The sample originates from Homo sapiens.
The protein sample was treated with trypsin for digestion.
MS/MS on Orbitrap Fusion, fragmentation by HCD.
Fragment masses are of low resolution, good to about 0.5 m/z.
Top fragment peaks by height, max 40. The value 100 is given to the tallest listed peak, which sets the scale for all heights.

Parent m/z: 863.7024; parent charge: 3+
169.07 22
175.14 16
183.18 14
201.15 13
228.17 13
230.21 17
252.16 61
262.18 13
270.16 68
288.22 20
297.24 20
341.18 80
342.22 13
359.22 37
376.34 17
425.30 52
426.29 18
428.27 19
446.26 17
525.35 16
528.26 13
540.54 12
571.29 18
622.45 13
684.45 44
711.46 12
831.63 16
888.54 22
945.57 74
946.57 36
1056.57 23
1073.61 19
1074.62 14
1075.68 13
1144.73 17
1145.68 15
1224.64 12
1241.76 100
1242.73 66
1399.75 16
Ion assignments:
| m/z | ion |
|---|---|
| 175.14 | y1 +R |
| 262.18 | y2 +S |
| 425.30 | y3 +Y |
| 540.54 | y4 +D |
| 684.45 | y6 +GS |
| 831.63 | y7 +F |
| 888.54 | y8 +G |
| 945.57 | y9 +G |
| 1073.61 | y10 +Q |
| 1144.73 | y11 +A |
| 1241.76 | y12 +P |
| 1399.75 | y14 +SA |
| 201.15 | b2 +[Acetyl]-AS |
| 288.22 | b3 +S |
| 359.22 | b4 +A |
| 446.26 | b5 +S |
| 1056.57 | y10-NH3 |
| 1224.64 | y12-NH3 |
| 183.18 | b2-H2O |
| 270.16 | b3-H2O |
| 428.27 | b5-H2O |
| 426.29 | y3 13C |
| 1074.62 | y10 13C |
| 1145.68 | y11 13C |
| 1242.73 | y12 13C |
First choice: [Acetyl]-ASSASSSPAGTEDSAPAQGGFGSDYSR
Estimated confidence: 0.99
Modifications: acetylation on the N-terminus
Chemical formula: C105H157N31O46
Calculated monoisotopic mass: 2588.0899 Da
Precursor error: -1.7 ppm
Share of listed intensity explained: 67%
Cleavages seen: 16 of 26
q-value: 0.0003
Protein: Isoform 3 of Ankyrin-3 (ANK3, Q12955-5)
Location: 2-28
Species: Homo sapiens
Residues the ladder does not order: A1-S2, S6-D13, S14-A15, G22-S23